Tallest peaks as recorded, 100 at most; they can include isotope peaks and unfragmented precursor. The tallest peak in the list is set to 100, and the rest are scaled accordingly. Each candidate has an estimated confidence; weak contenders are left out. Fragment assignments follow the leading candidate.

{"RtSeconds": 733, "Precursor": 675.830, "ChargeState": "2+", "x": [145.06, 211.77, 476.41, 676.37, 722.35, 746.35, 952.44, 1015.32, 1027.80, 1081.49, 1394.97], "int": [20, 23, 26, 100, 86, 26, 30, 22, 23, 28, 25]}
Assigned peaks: y6+ at 722.35, y8+ at 952.44, y9+ at 1081.49
ID: VAVETEPASEYR
Chance of being right: 0.90
Modified residues: none; Theoretical neutral mass: 1349.6463 Da; Share of listed intensity explained: 35%; Bond coverage: 3 of 11; From protein: Glutamine--fructose-6-phosphate aminotransferase [isomerizing] (glmS, A0A4P9CAF1); Species: Eubacterium maltosivorans; Measured neutral mass: 1349.645 Da

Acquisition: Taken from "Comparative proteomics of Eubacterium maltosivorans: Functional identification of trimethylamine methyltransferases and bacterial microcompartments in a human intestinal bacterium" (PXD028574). The origin of the sample is Eubacterium maltosivorans. Experimental condition: material: cells; medium: basal medium with 2.5 g/L peptone and 2.5 g/L yeast extract; time: late exponential phase. Digestion of the proteins employed trypsin. Instrument used: Orbitrap Exploris 480. Fragmentation used: HCD.